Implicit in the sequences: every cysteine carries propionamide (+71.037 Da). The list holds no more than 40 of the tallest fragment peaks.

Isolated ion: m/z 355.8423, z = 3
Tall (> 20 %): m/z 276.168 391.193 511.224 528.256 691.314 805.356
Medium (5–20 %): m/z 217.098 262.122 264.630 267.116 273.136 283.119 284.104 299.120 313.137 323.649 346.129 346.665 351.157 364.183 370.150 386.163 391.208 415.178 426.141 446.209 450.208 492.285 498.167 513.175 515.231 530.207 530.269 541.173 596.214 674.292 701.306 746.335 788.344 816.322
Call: LFNYHDTR (0.99)
Mods: none | Mass error: +1.1 ppm | Explained intensity: 58% | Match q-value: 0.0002 | Protein match: Septin-11 (SEPTIN11, Q9NVA2) | Residues: 139-146 | Precursor neutral mass: 1064.505 Da | Order taken from the database: L1-F2
Annotation: 264.63 y4²⁺, 276.17 y2, 391.19 y3, 446.21 b7²⁺, 511.22 y4-NH3, 528.26 y4, 674.29 y5-NH3, 691.31 y5, 788.34 y6-NH3, 805.36 y6

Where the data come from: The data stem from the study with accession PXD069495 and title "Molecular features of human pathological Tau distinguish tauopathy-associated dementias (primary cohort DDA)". Sampled organism(s): Homo sapiens. The sample: material: cerebral cortex; clinical group: chronic traumatic encephalopathy; extract: sarkosyl-insoluble fraction. Proteins were proteolysed with trypsin. Which instrument? timsTOF Pro.